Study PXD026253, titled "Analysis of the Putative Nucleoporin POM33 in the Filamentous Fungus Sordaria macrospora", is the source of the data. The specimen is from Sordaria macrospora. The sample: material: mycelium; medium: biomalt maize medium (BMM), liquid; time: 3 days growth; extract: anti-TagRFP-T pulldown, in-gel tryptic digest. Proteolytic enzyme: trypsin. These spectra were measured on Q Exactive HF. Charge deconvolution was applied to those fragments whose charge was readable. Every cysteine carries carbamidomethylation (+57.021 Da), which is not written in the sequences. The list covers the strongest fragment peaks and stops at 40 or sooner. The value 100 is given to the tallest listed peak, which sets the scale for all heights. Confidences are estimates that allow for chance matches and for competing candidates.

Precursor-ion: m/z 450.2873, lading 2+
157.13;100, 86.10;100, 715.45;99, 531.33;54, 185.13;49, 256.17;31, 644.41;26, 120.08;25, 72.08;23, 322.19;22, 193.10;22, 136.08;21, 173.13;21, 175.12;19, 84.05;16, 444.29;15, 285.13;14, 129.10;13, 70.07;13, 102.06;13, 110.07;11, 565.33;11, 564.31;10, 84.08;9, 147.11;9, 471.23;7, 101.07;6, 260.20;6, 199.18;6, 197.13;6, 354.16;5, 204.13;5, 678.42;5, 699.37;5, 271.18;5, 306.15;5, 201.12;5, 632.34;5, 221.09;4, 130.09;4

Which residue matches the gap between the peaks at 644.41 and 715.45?
Observed 71.04, residue mass 71.04, matched to alanine (A).

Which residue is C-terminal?
R, that is, arginine.

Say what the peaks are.
Imm-V 72.08, Imm-L/I 86.10, a(2) 157.13, internal LS-28 173.13, y(1) 175.12, b(2) 185.13, internal LS 201.12, b(3) 256.17, y(2)-17 271.18, y(4) 444.29, y(5) 531.33, y(6) 644.41, y(7) 715.45

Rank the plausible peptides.
#1 AIALSGVIR	99%